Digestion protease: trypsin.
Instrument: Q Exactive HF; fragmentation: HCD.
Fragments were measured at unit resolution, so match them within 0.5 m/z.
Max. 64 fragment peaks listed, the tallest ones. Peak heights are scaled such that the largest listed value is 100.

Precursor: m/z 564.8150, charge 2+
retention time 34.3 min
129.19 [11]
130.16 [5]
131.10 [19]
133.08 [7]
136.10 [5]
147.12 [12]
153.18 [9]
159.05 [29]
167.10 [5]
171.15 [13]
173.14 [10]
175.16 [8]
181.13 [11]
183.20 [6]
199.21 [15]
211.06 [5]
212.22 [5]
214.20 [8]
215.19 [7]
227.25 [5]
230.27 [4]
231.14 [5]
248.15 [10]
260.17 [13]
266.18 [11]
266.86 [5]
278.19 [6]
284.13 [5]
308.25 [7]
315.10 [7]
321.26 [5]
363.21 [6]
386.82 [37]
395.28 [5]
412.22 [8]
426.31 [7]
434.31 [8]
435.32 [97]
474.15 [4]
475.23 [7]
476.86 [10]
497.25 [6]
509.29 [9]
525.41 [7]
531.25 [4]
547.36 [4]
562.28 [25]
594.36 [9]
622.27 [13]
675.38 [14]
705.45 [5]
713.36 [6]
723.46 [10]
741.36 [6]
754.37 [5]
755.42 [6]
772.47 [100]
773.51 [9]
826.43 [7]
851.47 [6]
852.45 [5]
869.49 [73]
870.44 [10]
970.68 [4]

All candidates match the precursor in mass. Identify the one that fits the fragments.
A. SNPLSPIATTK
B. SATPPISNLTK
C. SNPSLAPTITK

It's B: SATPPISNLTK.

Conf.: almost certain, 99%
Fragment assignments:
147.12  y1+
248.15  y2+
475.23  y4+
562.28  y5+
675.38  y6+
772.47  y7+
386.82  y7++
869.49  y8+
435.32  y8++
970.68  y9+
159.05  b2+
260.17  b3+
129.19  y1-H2O+
231.14  y2-NH3+
754.37  y7-H2O+
755.42  y7-NH3+
851.47  y8-H2O+
476.86  y9-H2O++
131.10  a2+
773.51  y7+ 13C
870.44  y8+ 13C